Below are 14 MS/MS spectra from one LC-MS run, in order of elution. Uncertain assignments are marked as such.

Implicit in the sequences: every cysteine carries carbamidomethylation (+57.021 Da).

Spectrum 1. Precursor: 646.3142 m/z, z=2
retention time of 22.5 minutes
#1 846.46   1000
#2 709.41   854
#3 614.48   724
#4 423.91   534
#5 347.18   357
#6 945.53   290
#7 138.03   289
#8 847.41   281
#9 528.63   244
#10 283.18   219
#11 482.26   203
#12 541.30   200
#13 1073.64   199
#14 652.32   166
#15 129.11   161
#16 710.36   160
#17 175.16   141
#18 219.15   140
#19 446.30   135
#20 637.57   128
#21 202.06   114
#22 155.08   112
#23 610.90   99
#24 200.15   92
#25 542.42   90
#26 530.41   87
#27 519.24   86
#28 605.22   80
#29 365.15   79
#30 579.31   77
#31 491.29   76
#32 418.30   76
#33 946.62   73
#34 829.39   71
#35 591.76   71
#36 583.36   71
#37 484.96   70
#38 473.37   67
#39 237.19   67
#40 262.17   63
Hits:
  AM[+15.9949]QVHGGIGYSR	99%
Cleavages seen: 9 of 11
Ion assignments:
  175.16 y1
  202.06 b2-NH3
  219.15 b2
  262.17 y2
  347.18 b3
  418.30 a4
  423.91 y8 2+
  446.30 b4
  473.37 y9 2+
  482.26 y4
  583.36 b5
  610.90 y11 2+
  637.57 p-H2O 2+
  652.32 y6
  709.41 y7
  710.36 y7 iso1
  829.39 y8-NH3
  846.46 y8
  847.41 y8 iso1
  945.53 y9
  946.62 y9 iso1
  1073.64 y10

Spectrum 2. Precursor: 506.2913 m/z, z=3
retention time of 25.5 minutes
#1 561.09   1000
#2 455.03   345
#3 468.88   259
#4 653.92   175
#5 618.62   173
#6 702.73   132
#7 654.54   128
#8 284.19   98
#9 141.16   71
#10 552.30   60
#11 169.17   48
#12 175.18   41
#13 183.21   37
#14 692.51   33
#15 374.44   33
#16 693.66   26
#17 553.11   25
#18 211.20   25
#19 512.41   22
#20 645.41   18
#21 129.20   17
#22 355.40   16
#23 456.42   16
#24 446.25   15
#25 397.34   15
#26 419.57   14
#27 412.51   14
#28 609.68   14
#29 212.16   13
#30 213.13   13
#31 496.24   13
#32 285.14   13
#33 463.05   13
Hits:
  LPADPDAKPRPLAR	99%
Cleavages seen: 7 of 13
Ion assignments:
  175.18 y1
  183.21 a2
  211.20 b2
  374.44 y10 3+
  455.03 y8 2+
  468.88 y13 3+
  512.41 y9 2+
  561.09 y10 2+
  618.62 y11 2+
  653.92 y12 2+
  692.51 y6-NH3
  702.73 y13 2+

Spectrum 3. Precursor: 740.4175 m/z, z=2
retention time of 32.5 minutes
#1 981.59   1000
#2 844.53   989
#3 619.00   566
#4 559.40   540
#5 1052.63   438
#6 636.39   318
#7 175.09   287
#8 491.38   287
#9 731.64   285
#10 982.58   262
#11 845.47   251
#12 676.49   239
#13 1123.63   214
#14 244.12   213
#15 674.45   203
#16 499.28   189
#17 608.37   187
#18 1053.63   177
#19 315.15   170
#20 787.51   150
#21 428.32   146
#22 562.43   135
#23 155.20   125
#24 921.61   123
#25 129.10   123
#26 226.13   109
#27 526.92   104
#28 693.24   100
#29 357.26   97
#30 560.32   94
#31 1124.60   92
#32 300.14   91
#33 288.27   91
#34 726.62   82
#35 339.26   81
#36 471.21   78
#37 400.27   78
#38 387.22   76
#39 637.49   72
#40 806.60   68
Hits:
  KDLAAHGIDATVIR	99%
Cleavages seen: 11 of 13
Ion assignments:
  175.09 y1
  226.13 b2-H2O
  244.12 b2
  288.27 y2
  339.26 b3-H2O
  357.26 b3
  387.22 y3
  400.27 a4
  428.32 b4
  491.38 y9 2+
  499.28 b5
  526.92 y10 2+
  559.40 y5
  560.32 y5 iso1
  562.43 y11 2+
  608.37 a6
  619.00 y12 2+
  636.39 b6
  637.49 b6 iso1
  674.45 y6
  676.49 y13 2+ or b7-NH3
  731.64 p-H2O 2+
  787.51 y7
  806.60 b8
  844.53 y8
  845.47 y8 iso1
  921.61 b9
  981.59 y9
  982.58 y9 iso1
  1052.63 y10
  1053.63 y10 iso1
  1123.63 y11
  1124.60 y11 iso1

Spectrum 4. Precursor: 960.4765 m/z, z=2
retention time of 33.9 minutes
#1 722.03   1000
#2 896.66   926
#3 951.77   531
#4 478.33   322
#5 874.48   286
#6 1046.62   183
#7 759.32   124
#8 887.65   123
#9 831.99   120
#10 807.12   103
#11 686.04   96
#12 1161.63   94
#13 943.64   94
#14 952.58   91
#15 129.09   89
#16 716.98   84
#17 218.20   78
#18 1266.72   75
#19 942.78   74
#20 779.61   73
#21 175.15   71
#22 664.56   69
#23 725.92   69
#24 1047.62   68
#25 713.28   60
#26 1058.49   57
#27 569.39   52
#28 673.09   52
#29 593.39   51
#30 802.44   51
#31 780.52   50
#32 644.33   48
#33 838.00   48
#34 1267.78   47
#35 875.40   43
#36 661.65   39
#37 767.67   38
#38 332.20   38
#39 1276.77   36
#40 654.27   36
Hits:
  AGETERDDALIRDPYAK	99%
Cleavages seen: 10 of 16
Ion assignments:
  129.09 b2
  218.20 y2
  478.33 y4
  593.39 y5
  644.33 b6
  716.98 y12 2+
  722.03 b13 2+
  759.32 b7
  831.99 y14 2+
  874.48 b8
  875.40 b8 iso1
  887.65 b16 2+ or y15-H2O 2+
  896.66 y15 2+
  951.77 p-H2O 2+
  1046.62 y9
  1047.62 y9 iso1
  1058.49 b10
  1161.63 y10
  1276.77 y11

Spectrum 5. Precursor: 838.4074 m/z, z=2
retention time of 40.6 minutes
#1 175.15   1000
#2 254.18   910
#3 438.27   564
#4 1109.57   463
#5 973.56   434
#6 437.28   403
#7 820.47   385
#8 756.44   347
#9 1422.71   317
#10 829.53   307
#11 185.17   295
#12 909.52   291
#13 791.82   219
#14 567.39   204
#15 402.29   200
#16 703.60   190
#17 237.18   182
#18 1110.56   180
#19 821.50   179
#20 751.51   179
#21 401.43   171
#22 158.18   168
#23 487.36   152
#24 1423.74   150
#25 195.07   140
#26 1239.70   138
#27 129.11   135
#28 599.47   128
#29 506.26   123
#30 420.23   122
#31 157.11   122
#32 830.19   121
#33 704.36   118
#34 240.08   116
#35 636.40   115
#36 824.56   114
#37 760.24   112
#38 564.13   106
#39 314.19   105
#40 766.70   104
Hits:
  PRPSEPSPYVEFDR	99%
Cleavages seen: 7 of 13
Ion assignments:
  157.11 y1-H2O
  158.18 y1-NH3
  175.15 y1
  237.18 b2-NH3
  254.18 b2
  420.23 b4-H2O or y3-NH3
  437.28 y3
  438.27 b4
  506.26 b9 2+
  567.39 b5
  636.40 a6
  751.51 b7
  820.47 a8
  829.53 p-H2O 2+
  1109.57 y9
  1239.70 b11
  1422.71 y12
  1423.74 y12 iso1

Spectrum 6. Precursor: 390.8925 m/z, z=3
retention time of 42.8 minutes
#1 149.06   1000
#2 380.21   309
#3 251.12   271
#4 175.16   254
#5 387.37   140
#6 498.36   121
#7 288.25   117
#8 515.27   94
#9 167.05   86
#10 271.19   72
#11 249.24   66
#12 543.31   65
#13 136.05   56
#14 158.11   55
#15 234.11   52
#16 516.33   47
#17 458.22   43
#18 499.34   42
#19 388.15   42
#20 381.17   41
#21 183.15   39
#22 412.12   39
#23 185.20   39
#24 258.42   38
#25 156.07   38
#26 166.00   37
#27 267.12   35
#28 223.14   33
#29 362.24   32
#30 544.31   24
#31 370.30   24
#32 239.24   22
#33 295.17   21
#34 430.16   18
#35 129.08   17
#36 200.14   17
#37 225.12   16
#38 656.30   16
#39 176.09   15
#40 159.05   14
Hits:
  LHEYLQVLR	99%
Cleavages seen: 7 of 8
Ion assignments:
  136.05 imm Y
  158.11 y1-NH3
  175.16 y1
  223.14 a2
  251.12 b2
  258.42 y4 2+
  271.19 y2-NH3
  288.25 y2
  362.24 b3-H2O
  370.30 y3-NH3
  380.21 b3
  381.17 b3 iso1
  387.37 y3
  498.36 y4-NH3
  499.34 y4-NH3 iso1
  515.27 y4
  543.31 b4
  544.31 b4 iso1
  656.30 b5

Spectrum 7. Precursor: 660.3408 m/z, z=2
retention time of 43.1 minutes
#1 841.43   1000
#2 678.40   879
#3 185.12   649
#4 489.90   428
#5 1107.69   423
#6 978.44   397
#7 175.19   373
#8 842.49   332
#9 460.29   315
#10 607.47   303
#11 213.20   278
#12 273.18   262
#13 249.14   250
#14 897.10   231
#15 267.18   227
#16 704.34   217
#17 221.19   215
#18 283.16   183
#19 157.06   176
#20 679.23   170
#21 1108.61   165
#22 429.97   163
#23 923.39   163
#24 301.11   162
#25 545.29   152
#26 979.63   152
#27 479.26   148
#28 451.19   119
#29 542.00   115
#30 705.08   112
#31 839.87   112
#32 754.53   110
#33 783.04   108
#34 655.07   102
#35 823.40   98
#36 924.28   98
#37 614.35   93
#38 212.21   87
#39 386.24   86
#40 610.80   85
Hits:
  VIEHYAFGIDR	99%
Cleavages seen: 8 of 10
Ion assignments:
  157.06 y1-H2O
  175.19 y1
  185.12 a2
  213.20 b2
  273.18 y2-NH3
  386.24 y3-NH3
  460.29 y4
  479.26 b4
  489.90 y8 2+
  545.29 y9-H2O 2+
  607.47 y5
  610.80 y10 2+
  614.35 a5
  678.40 y6
  679.23 y6 iso1
  823.40 y7-H2O
  841.43 y7
  842.49 y7 iso1
  978.44 y8
  979.63 y8 iso1
  1107.69 y9
  1108.61 y9 iso1

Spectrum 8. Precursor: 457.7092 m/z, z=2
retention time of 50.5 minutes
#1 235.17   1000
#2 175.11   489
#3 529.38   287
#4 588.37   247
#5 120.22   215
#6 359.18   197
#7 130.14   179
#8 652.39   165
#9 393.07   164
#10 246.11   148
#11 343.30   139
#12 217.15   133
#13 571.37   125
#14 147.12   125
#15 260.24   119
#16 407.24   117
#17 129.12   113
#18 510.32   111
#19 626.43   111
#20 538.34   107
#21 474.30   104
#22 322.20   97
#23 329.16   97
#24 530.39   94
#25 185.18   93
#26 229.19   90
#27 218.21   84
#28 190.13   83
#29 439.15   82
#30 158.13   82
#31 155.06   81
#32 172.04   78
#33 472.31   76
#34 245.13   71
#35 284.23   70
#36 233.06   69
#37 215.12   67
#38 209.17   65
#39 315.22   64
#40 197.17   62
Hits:
  DFNMM[+15.9949]LK	90%
  DFNM[+15.9949]MLK	5%
The peaks do not settle the modification site.
Cleavages seen: 5 of 6
Ion assignments for the first candidate:
  120.22 imm F
  129.12 y1-H2O
  130.14 y1-NH3
  147.12 y1
  235.17 a2
  245.13 b2-H2O
  260.24 y2
  359.18 b3-H2O
  407.24 y3
  538.34 y4
  652.39 y5

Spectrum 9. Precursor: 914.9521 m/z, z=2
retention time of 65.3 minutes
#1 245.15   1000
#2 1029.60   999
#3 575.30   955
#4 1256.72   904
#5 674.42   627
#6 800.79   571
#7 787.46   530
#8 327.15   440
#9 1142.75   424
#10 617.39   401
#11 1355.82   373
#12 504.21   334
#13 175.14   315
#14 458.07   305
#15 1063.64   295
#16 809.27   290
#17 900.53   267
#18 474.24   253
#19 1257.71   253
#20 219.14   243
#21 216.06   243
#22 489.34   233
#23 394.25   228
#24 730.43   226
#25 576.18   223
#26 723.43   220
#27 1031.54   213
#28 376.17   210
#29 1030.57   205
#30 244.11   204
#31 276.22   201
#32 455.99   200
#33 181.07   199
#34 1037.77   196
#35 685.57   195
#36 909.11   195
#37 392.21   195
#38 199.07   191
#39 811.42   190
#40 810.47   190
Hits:
  NDPM[+15.9949]VNINQLVANNTR	99%
Cleavages seen: 12 of 15
Ion assignments:
  175.14 y1
  276.22 y2
  327.15 b3
  474.24 b4
  504.21 y4
  575.30 y5
  576.18 y5 iso1
  674.42 y6
  787.46 y7
  800.79 y14 2+
  1029.60 y9
  1030.57 y9 iso1
  1142.75 y10
  1256.72 y11
  1257.71 y11 iso1
  1355.82 y12

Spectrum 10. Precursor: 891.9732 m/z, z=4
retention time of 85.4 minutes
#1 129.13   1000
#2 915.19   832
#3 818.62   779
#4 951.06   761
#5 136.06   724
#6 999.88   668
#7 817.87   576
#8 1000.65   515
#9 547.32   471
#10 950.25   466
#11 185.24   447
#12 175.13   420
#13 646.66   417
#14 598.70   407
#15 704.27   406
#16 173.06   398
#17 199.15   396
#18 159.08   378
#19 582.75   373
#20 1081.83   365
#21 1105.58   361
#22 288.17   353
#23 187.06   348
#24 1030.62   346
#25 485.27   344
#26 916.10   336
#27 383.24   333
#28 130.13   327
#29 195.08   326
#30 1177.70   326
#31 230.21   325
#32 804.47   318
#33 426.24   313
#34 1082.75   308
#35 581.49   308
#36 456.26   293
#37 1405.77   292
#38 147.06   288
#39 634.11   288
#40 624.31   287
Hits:
  WLRPAPEGVVGELYVAGHGVATGYIGRPDLTASR	90%
Cleavages seen: 8 of 33
Ion assignments:
  136.06 imm Y
  159.08 imm W
  175.13 y1
  456.26 b3
  547.32 y5
  624.31 b5
  634.11 y19 3+
  646.66 b12 2+
  950.25 y19 2+
  999.88 y20 2+
  1105.58 b10

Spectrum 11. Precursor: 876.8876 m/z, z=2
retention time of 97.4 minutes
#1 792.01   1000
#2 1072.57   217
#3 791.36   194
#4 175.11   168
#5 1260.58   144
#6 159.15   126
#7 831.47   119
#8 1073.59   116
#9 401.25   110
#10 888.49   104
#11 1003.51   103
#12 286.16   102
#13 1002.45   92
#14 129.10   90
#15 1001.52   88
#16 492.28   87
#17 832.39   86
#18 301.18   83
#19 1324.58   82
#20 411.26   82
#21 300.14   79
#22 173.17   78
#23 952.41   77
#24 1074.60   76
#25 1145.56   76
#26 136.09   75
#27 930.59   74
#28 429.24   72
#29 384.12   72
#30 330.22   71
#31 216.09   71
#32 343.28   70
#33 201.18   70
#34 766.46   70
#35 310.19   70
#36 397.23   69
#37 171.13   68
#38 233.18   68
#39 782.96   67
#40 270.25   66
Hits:
  SGAGGVDAADWAEM[+15.9949]LMR	60%
  SGAGGVDAADWAEMLM[+15.9949]R	30%
The peaks do not settle the modification site.
Ion assignments for the first candidate:
  159.15 imm W
  175.11 y1
  216.09 b3
  330.22 b5
  401.25 a6 or y3-H2O
  411.26 b6-H2O
  429.24 b6
  766.46 y6
  952.41 y7
  1324.58 y11

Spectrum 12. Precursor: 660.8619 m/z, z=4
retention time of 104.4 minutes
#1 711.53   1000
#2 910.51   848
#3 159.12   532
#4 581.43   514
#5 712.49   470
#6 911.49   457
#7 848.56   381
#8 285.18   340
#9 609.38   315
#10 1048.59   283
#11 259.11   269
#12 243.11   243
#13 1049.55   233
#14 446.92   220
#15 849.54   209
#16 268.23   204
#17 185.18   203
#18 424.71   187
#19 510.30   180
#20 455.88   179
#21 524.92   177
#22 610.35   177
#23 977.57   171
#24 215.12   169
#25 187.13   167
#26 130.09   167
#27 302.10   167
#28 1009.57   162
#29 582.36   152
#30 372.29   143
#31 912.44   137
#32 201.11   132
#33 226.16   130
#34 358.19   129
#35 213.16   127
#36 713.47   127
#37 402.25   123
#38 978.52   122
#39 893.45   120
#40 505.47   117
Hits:
  QRPQVWDVLEEVIAEHPVLLNR	99%
Cleavages seen: 11 of 21
Ion assignments:
  159.12 imm W
  268.23 b2-NH3
  285.18 b2
  402.25 y3
  424.71 y7 2+
  455.88 b7 2+
  505.47 b8 2+
  510.30 b4
  524.92 y9 2+
  581.43 y10 2+
  609.38 b5
  711.53 y6
  712.49 y6 iso1
  848.56 y7
  849.54 y7 iso1
  893.45 b7-NH3
  910.51 b7
  911.49 b7 iso1
  977.57 y8
  978.52 y8 iso1
  1009.57 b8
  1048.59 y9
  1049.55 y9 iso1

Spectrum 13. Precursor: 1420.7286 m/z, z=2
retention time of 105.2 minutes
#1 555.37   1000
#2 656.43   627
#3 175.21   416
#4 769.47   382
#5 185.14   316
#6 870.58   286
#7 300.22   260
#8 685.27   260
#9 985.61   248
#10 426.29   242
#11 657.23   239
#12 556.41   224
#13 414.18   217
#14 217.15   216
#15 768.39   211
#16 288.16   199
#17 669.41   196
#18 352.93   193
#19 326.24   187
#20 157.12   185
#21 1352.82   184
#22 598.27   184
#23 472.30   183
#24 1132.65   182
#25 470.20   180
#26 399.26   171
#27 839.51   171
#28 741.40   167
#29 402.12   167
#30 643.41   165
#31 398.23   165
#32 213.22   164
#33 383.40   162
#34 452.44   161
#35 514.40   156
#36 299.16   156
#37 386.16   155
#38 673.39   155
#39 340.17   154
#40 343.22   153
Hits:
  ALADTNTVAVSM[+15.9949]IGQGYFDTLTPAVLR	90%
Cleavages seen: 11 of 26
Ion assignments:
  157.12 a2 or y1-H2O
  175.21 y1
  185.14 b2
  288.16 y2
  343.22 a4
  472.30 b5
  555.37 y5
  556.41 y5 iso1
  656.43 y6
  669.41 b7-H2O
  768.39 b8-H2O
  769.47 y7
  839.51 b9-H2O
  870.58 y8
  985.61 y9
  1132.65 y10
  1352.82 y12

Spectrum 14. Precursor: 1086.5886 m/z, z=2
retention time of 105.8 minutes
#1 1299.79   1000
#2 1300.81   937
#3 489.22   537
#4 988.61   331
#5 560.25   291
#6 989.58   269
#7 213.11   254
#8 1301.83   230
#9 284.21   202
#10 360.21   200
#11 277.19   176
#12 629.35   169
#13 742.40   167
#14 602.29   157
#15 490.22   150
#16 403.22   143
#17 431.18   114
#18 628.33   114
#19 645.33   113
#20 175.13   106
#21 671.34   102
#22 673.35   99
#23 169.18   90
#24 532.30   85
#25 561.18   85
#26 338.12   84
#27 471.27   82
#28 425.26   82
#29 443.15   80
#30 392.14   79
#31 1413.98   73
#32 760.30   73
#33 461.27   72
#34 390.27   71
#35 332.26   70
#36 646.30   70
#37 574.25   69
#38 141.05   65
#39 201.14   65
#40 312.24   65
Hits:
  APDFEISLPTLPQQALLYR	99%
Cleavages seen: 11 of 18
Ion assignments:
  141.05 a2
  169.18 b2
  175.13 y1
  284.21 b3
  338.12 y2
  403.22 a4
  431.18 b4
  532.30 a5
  560.25 b5
  561.18 b5 iso1
  602.29 y10 2+
  645.33 a6
  673.35 b6
  742.40 b7-H2O
  760.30 b7
  988.61 y8
  1299.79 y11
  1300.81 y11 iso1

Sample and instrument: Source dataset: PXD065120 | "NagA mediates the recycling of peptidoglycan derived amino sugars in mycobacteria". Sampled organism(s): Mycolicibacterium smegmatis. Sample details: material: whole cells; medium: Middlebrook 7H9; time: mid-exponential phase (OD600 0.8); genotype: wild type. Protein cleavage by trypsin. Data acquired on Orbitrap Fusion. Fragment m/z values are accurate only to about 0.5.